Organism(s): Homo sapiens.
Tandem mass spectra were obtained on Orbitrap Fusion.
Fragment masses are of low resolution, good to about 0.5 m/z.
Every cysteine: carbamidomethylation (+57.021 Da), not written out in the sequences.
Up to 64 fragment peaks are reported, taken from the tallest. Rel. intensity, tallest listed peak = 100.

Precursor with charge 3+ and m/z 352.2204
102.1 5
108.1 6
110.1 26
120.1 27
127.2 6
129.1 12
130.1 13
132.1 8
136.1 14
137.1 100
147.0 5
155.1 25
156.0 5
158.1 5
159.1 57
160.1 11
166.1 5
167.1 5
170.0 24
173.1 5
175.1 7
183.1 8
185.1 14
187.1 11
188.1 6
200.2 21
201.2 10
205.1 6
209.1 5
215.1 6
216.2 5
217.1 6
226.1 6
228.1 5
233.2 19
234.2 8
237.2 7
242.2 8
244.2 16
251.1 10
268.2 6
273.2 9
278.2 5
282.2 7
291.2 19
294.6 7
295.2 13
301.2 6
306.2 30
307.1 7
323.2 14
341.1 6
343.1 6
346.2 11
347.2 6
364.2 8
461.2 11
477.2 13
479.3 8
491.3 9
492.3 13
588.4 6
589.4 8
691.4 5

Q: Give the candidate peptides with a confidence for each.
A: K[+8.0142]NIDVWK[+8.0142]K[+8.0142]
P(correct): 99%

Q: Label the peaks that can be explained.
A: {"y1": 155.1, "y2": 291.2, "y3": 477.2, "y5": 691.4, "b2": 251.1, "b3": 364.2, "b4": 479.3, "y1-H2O": 137.1, "y2-H2O": 273.2, "b2-H2O": 233.2, "b4-H2O": 461.2, "imm. W": 159.1}

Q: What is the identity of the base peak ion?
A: Assignment for m/z 137.1: y1-H2O, i.e. the last residue (K), charge 1+ after loss of water.